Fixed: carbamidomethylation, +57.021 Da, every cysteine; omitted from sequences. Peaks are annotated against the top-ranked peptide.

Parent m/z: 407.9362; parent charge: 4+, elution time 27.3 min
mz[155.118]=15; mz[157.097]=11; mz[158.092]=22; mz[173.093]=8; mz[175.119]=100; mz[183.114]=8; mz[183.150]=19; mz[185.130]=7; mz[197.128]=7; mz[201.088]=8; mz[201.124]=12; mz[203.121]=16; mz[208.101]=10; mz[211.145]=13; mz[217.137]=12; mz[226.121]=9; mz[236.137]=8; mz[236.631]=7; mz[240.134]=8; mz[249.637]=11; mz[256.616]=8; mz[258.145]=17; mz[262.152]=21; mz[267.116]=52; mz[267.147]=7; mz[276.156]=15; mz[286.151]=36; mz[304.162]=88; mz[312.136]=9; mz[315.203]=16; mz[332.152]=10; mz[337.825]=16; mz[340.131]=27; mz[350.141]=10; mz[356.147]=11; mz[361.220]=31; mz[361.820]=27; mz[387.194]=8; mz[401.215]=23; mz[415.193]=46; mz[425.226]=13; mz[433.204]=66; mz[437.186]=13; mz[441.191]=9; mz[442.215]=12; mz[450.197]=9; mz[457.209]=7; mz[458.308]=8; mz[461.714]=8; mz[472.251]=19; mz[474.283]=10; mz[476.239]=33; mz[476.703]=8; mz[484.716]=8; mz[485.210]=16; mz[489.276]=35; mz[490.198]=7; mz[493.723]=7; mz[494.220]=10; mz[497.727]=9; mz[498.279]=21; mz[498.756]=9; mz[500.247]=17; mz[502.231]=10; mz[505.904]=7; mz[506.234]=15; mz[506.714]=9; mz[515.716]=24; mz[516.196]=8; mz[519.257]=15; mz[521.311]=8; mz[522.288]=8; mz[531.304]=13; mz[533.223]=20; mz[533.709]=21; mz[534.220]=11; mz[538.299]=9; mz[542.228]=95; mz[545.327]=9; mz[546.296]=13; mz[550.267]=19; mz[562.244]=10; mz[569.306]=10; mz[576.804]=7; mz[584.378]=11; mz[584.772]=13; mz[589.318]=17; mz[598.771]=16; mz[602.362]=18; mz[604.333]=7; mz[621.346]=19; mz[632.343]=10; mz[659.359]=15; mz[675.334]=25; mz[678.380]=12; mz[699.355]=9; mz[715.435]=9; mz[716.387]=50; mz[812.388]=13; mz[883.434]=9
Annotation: 175.119 is y1 +R, 304.162 is y2 +E, 433.204 is y3 +E, 546.296 is y4 +L, 350.141 is y5^2 +D(+37.95), 450.197 is y7^2 +IS, 515.716 is y8^2 +M, 500.247 is b4, 542.228 is b9^2, 598.771 is b10^2 +L, 158.092 is y1-17, 286.151 is y2-18, 415.193 is y3-18, 208.101 is y3-18^2, 441.191 is y7-18^2, 506.714 is y8-18^2, 226.121 is b2-17, 533.223 is b9-18^2, 533.709 is b9-17^2, 472.251 is a4
Assignment: NKQEVMISDLEER and a calcium ion in place of two protons (+37.947 Da), position not fixed by the fragments
Confidence: good, 90%
Source protein: Myosin-10 (MYH10, P35580)

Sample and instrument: The sample is from Homo sapiens. Sample details: strain: HEK293T; material: cells; genotype: overexpression of GFP-USF2; treatment: GFP-Trap pull-down (bait GFP-USF2); extract: GFP-Trap eluate. Digestion of the proteins employed trypsin. MS instrument: Orbitrap Exploris 240 | fragmentation: HCD.